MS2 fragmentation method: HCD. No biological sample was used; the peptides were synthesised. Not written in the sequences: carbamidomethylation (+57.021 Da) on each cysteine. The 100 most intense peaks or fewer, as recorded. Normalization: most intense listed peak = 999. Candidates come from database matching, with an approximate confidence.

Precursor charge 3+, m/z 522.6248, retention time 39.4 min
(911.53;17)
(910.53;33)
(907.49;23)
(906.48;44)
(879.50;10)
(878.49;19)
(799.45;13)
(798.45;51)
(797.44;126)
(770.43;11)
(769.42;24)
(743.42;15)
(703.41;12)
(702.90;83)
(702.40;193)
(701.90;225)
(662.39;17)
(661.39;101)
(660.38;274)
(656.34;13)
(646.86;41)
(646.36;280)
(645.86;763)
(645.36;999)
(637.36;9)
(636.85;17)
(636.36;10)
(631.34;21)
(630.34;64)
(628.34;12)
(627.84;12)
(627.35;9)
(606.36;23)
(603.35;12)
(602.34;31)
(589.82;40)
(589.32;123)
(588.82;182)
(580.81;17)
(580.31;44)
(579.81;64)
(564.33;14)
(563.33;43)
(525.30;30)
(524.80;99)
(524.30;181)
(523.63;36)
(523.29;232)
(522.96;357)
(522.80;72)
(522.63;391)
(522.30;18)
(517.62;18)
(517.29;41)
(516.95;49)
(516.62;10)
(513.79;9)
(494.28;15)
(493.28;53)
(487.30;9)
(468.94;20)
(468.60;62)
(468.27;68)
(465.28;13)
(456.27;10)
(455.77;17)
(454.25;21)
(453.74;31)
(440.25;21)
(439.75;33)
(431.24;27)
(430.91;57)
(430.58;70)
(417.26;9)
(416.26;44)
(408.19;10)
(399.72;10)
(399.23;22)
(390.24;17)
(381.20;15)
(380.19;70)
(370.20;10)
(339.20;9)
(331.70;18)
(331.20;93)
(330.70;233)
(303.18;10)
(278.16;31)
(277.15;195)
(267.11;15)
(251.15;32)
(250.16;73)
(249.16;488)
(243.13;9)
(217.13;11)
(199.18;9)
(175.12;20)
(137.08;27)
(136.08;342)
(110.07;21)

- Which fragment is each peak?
  110.07  imm H
136.08  imm Y
137.08  imm Y 13C
175.12  y1+
243.13  int(LE)
249.16  a2+
250.16  a2+ 13C
251.15  int(HL)
267.11  int(EH)
277.15  b2+
278.16  b2+ 13C
303.18  y2+
330.70  y5++
331.20  y5++ 13C
331.70  y5++ 13C2
380.19  int(LEH)
381.20  int(LEH) 13C
390.24  b3+
399.23  y6++
399.72  y6++ 13C
416.26  y3+
417.26  y3+ 13C
430.58  y10+++
430.91  y10+++ 13C
431.24  y10+++ 13C2
453.74  b7++
454.25  b7++ 13C
455.77  y7++
456.27  y7++ 13C
468.27  y11+++
468.60  y11+++ 13C
468.94  y11+++ 13C2
493.28  int(LLEH)
494.28  int(LLEH) 13C
516.62  parent-H2O+++
516.95  parent-NH3+++
517.29  parent-NH3+++ 13C
517.62  parent-NH3+++ 13C2
522.63  parent+++
522.96  parent+++ 13C
523.29  parent+++ 13C2
523.63  parent+++ 13C3
563.33  y4+
564.33  y4+ 13C
579.81  y9-H2O++
580.31  y9-H2O++ 13C
580.81  y9-H2O++ 13C2
588.82  y9++
589.32  y9++ 13C
589.82  y9++ 13C2
628.34  a5+
636.36  y10-H2O++
636.85  y10-NH3++
637.36  y10-NH3++ 13C
645.36  y10++
645.86  y10++ 13C
646.36  y10++ 13C2
646.86  y10++ 13C3
656.34  b5+
660.38  y5+
661.39  y5+ 13C
662.39  y5+ 13C2
701.90  y11++
702.40  y11++ 13C
702.90  y11++ 13C2
703.41  y11++ 13C3
769.42  b6+
770.43  b6+ 13C
797.44  y6+
798.45  y6+ 13C
799.45  y6+ 13C2
878.49  a7+
879.50  a7+ 13C
906.48  b7+
907.49  b7+ 13C
910.53  y7+
911.53  y7+ 13C

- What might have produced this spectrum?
  YLLEHLHPFLQR
Confidence in the match: 99%